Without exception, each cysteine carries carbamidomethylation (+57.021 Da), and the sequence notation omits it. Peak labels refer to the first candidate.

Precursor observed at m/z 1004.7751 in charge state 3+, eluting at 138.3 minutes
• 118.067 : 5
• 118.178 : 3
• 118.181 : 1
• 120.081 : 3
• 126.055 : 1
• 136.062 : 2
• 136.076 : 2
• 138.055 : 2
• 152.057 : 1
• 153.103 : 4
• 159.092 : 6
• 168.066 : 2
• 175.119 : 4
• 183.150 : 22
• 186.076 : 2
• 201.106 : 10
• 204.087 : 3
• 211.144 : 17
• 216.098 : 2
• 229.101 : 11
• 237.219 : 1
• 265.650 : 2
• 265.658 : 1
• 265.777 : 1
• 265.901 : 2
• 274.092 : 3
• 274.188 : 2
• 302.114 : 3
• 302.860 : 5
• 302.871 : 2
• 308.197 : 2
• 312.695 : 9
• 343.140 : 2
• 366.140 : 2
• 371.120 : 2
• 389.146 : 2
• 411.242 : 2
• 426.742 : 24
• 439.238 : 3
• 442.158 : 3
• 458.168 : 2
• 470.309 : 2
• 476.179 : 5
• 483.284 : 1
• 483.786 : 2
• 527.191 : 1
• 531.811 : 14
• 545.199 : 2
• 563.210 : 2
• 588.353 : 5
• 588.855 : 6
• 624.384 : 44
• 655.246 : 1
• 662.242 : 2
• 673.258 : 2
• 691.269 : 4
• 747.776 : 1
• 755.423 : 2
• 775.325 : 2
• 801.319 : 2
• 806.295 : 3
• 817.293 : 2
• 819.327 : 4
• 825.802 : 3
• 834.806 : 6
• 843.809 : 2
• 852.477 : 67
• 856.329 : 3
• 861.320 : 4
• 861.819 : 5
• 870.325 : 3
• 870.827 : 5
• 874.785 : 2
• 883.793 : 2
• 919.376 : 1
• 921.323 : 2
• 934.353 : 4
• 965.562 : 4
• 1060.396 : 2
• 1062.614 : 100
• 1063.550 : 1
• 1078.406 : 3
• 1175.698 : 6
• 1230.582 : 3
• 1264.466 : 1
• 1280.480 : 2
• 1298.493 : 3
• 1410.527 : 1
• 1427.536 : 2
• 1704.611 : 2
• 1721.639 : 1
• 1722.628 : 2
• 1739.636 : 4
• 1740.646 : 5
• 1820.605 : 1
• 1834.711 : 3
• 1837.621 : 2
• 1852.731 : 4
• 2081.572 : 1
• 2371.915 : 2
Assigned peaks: 175.119 = y1+; 274.188 = y2+; 470.309 = y4+; 624.384 = y6+; 312.695 = y6++; 755.423 = y7+; 852.477 = y8+; 426.742 = y8++; 965.562 = y9+; 483.284 = y9++; 1062.614 = y10+; 531.811 = y10++; 1175.698 = y11+; 588.353 = y11++; 476.179 = b4+; 563.210 = b5+; 691.269 = b6+; 819.327 = b7+; 934.353 = b8+; 1078.406 = b10+; 1298.493 = b12+; 1427.536 = b13+; 1837.621 = b17+; 343.140 = b3-H2O+; 458.168 = b4-H2O+; 545.199 = b5-H2O+; 673.258 = b6-H2O+; 801.319 = b7-H2O+; 1060.396 = b10-H2O+; 1280.480 = b12-H2O+; 1739.636 = b17-H3PO4+; 1820.605 = b17-NH3+; 1852.731 = b18-H3PO4+; 2371.915 = b22-NH3+; 183.150 = int LP-CO; 201.106 = int PM-CO; 211.144 = int LP; 216.098 = int SQ; 229.101 = int PM; 302.114 = int WD; 308.197 = int PLP; 389.146 = int SWD; 439.238 = int PLPM; 136.076 = immonium Y; 159.092 = immonium W; 483.786 = y9++ isotope; 588.855 = y11++ isotope; 1740.646 = b17-H3PO4+ isotope
Candidates, best first:
1) SSWDSQQDGSGYES[Phospho]DGALPLPMPGPVVR	99%
Modifications: phosphorylation on S14
Molecular formula: C126H191N34O48PS
Calculated monoisotopic mass: 3011.3008 Da
Precursor mass error: +0.9 ppm
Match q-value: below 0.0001
Source protein: Rho GTPase-activating protein 39 (ARHGAP39, Q9C0H5)
Position in protein: 574-601
Protein's organism: Homo sapiens
Order not shown by the fragments: S1-D4, G9-S10, G11-Y12, S14-A17, P23-G24, P25-V26

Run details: The sample is from Homo sapiens. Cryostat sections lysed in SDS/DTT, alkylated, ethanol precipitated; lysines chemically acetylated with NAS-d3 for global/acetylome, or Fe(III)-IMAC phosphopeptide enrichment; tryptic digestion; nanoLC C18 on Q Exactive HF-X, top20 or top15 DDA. Experimental condition: material: brain tissue, entorhinal cortex; clinical group: Alzheimer's disease (Braak stage III-IV); extract: Fe(III)-IMAC phosphopeptide enrichment. Peptides were produced with trypsin as the protease. Precursor fragmentation: HCD.